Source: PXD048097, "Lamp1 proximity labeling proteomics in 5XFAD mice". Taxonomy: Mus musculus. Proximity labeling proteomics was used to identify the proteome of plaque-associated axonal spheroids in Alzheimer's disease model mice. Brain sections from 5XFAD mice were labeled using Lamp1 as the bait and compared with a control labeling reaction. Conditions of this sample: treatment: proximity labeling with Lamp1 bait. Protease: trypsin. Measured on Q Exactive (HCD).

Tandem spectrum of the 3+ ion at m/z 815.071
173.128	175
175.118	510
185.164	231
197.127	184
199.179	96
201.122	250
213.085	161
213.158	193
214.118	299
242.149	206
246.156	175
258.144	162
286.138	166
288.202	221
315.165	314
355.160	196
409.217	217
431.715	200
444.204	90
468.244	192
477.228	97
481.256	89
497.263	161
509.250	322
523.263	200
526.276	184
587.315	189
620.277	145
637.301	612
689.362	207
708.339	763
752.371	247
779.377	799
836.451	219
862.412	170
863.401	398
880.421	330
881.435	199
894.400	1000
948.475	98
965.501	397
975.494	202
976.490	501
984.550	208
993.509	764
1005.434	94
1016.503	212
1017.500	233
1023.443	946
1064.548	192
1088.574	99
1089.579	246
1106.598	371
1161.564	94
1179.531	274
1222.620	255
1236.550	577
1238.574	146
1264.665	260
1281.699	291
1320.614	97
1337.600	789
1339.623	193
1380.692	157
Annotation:
m/z 175.118: y1 +R
m/z 246.156: y2 +A
m/z 409.217: y3 +Y
m/z 523.263: y4 +N
m/z 637.301: y5 +N
m/z 708.339: y6 +A
m/z 779.377: y7 +A
m/z 894.400: y8 +D
m/z 1023.443: y9 +E
m/z 1179.531: y10 +K(+27.99)
m/z 1236.550: y11 +G
m/z 1337.600: y12 +T
m/z 242.149: b2 +QL
m/z 526.276: b4 +FH
m/z 752.371: b6 +PE
m/z 880.421: b7 +Q
m/z 993.509: b8 +L
m/z 497.263: b8++
m/z 1106.598: b9 +I
m/z 1264.665: b11 +TG
m/z 620.277: y5-NH3
m/z 1005.434: y9-H2O
m/z 509.250: b4-NH3
m/z 862.412: b7-H2O
m/z 863.401: b7-NH3
m/z 431.715: b7-H2O++
m/z 975.494: b8-H2O
m/z 976.490: b8-NH3
m/z 1088.574: b9-H2O
m/z 1089.579: b9-NH3
m/z 214.118: internal-GK(+27.99)
m/z 258.144: internal-K(+27.99)E-CO
m/z 286.138: internal-K(+27.99)E
m/z 315.165: internal-TGK(+27.99)
m/z 355.160: internal-PEQ
m/z 444.204: internal-TGK(+27.99)E
m/z 468.244: internal-PEQL
Possible peptides:
1. QLFHPEQLITGK(+27.99)EDAANNYAR: probable, 90%
Modifications: formylation on K12; Formula: C107H163N31O35; Calculated monoisotopic mass: 2442.1928 Da; Explained intensity: 72%; Observed mass: 2442.191 Da; Order taken from the database: Q1-L2, F3-H4, P5-E6